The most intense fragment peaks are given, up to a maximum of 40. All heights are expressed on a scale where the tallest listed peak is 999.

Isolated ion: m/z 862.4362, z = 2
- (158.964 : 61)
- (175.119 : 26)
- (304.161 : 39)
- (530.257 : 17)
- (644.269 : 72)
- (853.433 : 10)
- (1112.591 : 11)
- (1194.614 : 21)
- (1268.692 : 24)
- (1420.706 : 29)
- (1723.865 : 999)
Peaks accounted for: 175.12 = y1+; 304.16 = y2+; 530.26 = y4+; 1112.59 = y10+; 1268.69 = y11+; 1194.61 = b10+; 1420.71 = b12+; 853.43 = precursor-H2O++; 1723.87 = precursor+
Best match: YYEREGIGLLPEER (prob. 90%)
Error: +0.1 ppm
Source protein: Uncharacterized protein (NCAV_0488, A0A2K5APV6)
Residues: 70-83
Order not fixed by the main ion series: Y1-E3, E5-L10, P11-E12

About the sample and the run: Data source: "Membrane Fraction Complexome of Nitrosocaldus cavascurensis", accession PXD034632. The sample comes from Candidatus Nitrosocaldus cavascurensis. The study investigates the subunit composition of the archaeal ammonia monooxygenase (AMO) complex using blue-native PAGE complexome profiling of membrane protein complexes. This dataset covers the thermophilic ammonia-oxidizing archaeon Nitrosocaldus cavascurensis, grown as a bioreactor batch culture; selected gel bands from one membrane preparation were analysed by mass spectrometry. Experimental condition: material: cell membrane fraction; medium: freshwater medium with 1 mM ammonium chloride and 1 mM pyruvate; setting: bioreactor batch culture at 68 °C, pH 7.0; extract: n-dodecyl-beta-D-maltoside solubilized membrane proteins, blue-native PAGE gel bands. Proteolytic enzyme: trypsin. These spectra were measured on Q Exactive HF. Fragment m/z values are singly charged equivalents where a charge could be assigned, and as recorded otherwise.